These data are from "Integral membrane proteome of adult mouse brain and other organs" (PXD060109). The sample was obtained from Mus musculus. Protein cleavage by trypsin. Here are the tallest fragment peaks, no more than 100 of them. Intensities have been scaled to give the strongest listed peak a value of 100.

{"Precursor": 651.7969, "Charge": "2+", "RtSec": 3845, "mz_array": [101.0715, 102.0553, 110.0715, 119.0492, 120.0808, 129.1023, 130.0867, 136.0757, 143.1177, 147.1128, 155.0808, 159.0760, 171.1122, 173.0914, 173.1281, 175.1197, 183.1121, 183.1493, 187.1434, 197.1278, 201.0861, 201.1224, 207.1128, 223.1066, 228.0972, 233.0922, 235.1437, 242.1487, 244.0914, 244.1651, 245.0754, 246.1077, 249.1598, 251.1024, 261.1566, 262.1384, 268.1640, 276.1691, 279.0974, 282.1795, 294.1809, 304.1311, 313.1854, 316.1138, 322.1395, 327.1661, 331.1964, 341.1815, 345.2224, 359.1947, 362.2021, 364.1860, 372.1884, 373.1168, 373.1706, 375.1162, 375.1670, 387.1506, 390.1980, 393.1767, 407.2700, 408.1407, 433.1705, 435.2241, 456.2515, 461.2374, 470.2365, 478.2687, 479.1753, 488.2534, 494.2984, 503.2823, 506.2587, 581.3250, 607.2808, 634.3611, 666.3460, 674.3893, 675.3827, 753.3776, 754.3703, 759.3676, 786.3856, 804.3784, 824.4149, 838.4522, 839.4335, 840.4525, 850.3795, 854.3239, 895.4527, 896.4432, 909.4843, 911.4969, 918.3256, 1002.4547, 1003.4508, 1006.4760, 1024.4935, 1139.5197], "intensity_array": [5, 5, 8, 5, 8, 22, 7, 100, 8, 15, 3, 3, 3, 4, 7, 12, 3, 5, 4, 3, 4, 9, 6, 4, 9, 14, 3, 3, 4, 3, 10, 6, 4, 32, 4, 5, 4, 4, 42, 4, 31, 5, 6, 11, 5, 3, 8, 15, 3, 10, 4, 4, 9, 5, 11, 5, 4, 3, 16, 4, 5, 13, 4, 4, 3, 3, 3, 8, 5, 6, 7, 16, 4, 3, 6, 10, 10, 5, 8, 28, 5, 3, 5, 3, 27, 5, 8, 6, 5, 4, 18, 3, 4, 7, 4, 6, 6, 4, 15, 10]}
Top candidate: YDEAASYIQS[Formyl]K
How sure: high
Also possible: none close
Elemental formula: C57H83N13O22 | Calculated mass: 1301.5776 Da | Precursor mass error: +1.3 ppm | Organism: Mus musculus | Neutral mass: 1301.579 Da | Order taken from the database: none
Ions assigned:
* 101.0715 = Q immonium
* 102.0553 = E immonium
* 129.1023 = y1-H2O
* 130.0867 = y1-NH3
* 136.0757 = Y immonium
* 147.1128 = y1
* 159.0760 = internal AS
* 173.0914 = internal EA-CO
* 201.0861 = internal EA
* 242.1487 = internal IQ
* 244.0914 = internal QS[Formyl]
* 245.0754 = internal DE
* 251.1024 = a2
* 262.1384 = y2
* 279.0974 = b2
* 304.1311 = internal ASY-H2O
* 316.1138 = internal DEA
* 322.1395 = internal ASY
* 364.1860 = internal SYI
* 372.1884 = y3-H2O
* 373.1706 = y3-NH3
* 387.1506 = internal DEAA
* 390.1980 = y3
* 393.1767 = internal AASY
* 408.1407 = b3
* 435.2241 = internal ASYI
* 479.1753 = b4
* 503.2823 = y4
* 666.3460 = y5
* 753.3776 = y6
* 824.4149 = y7
* 895.4527 = y8
* 1006.4760 = y9-H2O
* 1024.4935 = y9
* 1139.5197 = y10